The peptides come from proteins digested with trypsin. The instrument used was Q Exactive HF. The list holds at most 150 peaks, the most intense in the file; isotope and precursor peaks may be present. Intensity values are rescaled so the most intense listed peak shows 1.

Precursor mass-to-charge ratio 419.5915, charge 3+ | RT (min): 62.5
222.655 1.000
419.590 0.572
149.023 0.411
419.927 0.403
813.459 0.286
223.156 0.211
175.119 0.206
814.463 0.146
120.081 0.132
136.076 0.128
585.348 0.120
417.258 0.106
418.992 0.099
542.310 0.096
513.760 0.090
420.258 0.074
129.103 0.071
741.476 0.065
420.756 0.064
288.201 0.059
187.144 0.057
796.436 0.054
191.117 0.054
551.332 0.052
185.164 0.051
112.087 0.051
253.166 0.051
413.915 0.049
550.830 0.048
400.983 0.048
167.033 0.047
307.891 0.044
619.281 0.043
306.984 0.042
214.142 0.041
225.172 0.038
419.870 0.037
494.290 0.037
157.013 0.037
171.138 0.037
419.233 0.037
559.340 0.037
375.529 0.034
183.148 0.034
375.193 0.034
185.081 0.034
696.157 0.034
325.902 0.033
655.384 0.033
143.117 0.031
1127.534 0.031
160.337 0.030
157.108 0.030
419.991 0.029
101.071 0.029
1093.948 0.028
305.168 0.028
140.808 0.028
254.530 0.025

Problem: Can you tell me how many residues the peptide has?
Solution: Length: 10 residues.

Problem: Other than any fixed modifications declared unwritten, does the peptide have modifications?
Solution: No modifications to list.

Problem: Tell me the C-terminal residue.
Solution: Arginine [R].

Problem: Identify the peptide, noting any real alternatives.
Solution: RIFPAIDIRR - almost certain

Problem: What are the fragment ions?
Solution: 175.119 y1, 222.655 y3 2+, 494.290 y8 2+, 550.830 y9 2+, 417.258 b3, 585.348 b5, 813.459 b7, 157.108 y1-H2O, 214.142 y3-NH3 2+, 655.384 y5-NH3, 253.166 b2-NH3, 796.436 b7-NH3, 413.915 p-NH3 3+, 419.590 p 3+, 112.087 R-NH3 immonium, 120.081 F immonium, 223.156 y3 2+ isotope, 419.927 p 3+ isotope, 420.258 p 3+ 2nd isotope, 551.332 y9 2+ isotope, 814.463 b7 isotope

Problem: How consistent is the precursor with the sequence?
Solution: The calculated m/z is 419.5911, so the error is +1.1 ppm.